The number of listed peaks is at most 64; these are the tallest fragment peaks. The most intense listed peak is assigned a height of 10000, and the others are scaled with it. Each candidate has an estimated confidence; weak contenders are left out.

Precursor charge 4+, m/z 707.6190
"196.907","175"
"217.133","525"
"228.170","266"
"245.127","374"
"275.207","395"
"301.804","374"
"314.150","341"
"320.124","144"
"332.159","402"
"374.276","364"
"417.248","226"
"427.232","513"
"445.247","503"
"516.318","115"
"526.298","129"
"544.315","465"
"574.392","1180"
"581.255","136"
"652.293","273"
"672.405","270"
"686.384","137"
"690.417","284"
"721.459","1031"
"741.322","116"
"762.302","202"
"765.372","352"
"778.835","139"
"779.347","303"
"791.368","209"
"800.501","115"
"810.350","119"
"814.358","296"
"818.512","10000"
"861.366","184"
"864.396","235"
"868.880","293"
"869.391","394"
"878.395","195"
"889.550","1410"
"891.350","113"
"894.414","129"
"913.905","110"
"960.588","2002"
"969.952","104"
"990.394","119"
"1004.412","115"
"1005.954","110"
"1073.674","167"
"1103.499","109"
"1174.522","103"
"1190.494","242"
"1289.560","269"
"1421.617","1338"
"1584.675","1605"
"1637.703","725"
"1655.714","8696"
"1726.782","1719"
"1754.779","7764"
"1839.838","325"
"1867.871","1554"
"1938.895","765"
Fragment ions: [(275.207, "y2 +KK"), (374.276, "y3 +V"), (574.392, "y5 +SI"), (721.459, "y6 +F"), (818.512, "y7 +P"), (889.550, "y8 +A"), (960.588, "y9 +A"), (1073.674, "y10 +I"), (581.255, "b5"), (652.293, "b6 +A"), (765.372, "b7 +L"), (894.414, "b8 +E"), (1421.617, "b13"), (1584.675, "b14 +Y"), (1655.714, "b15 +A"), (1754.779, "b16 +V"), (1867.871, "b17 +I"), (1938.895, "b18 +A"), (969.952, "b18^2"), (800.501, "y7-18"), (320.124, "b3-18"), (1289.560, "b12-17"), (1637.703, "b15-18"), (1726.782, "a16"), (217.133, "int PF-28"), (228.170, "int VK"), (245.127, "int PF"), (314.150, "int PFS-18"), (332.159, "int PFS"), (445.247, "int PFSI"), (544.315, "int PFSIV"), (672.405, "int PFSIVK")]
Putative peptide: SSYKDALESSTHDYAVIAAPFSIVKK
Assignment confidence: firm
Chemical formula: C128H199N31O41
Error: +1.0 ppm
Protein: Amine oxidase domain-containing protein (SMACR_02745, A0A8S8ZZT3)
Residues: 457-482
Precursor neutral mass: 2826.447 Da
Order not shown by the fragments: S1-D5, S9-D13, S22-I23

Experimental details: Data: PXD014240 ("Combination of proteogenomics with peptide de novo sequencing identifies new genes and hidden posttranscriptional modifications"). The sample derives from Sordaria macrospora. Peptides were generated by digestion with trypsin.